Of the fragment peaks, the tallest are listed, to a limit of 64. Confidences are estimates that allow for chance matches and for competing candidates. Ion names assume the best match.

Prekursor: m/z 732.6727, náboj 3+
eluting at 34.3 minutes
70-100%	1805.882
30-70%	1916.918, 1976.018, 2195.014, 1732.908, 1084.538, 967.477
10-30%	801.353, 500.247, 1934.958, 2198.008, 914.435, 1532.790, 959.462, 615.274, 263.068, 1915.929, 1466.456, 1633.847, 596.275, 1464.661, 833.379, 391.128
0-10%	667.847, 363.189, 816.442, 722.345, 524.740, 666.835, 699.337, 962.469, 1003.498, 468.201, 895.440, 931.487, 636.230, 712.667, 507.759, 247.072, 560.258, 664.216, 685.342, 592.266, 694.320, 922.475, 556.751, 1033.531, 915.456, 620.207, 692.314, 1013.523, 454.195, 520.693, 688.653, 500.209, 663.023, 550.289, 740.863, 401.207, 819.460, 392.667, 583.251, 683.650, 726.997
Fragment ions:
363.19	y3
500.25	y4
615.27	y5
801.35	y6
914.44	y7
1013.52	y8
1084.54	y9
667.85	y11++
1532.79	y13
1633.85	y14
1805.88	y16
967.48	y17++
263.07	b2
391.13	b3
664.22	b6
592.27	b11++
392.67	y6-NH3++
1915.93	y17-H2O
1916.92	y17-NH3
583.25	b11-H2O++
636.23	a6
727.00	prec-NH3+++
Rank 1: DM[Oxidation]QGDTPTHLAVIWDHSEK
Est. probability: 99%
Other contenders: nothing close
Calculated mass: 2194.9953 Da
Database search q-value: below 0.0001
From protein: DNA polymerase I (polA, A0A0H3CCK5)
Location: 68-86
Order taken from the database: D1-M2, G4-D5, P7-T8, H9-L10, S17-K19

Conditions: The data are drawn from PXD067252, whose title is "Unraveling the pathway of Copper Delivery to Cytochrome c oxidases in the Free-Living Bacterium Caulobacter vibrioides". The sample under study is from Caulobacter vibrioides NA1000. The sample: strain: NA1000; material: whole cells. Proteins were subjected to digestion with trypsin. MS/MS acquired on timsTOF Pro.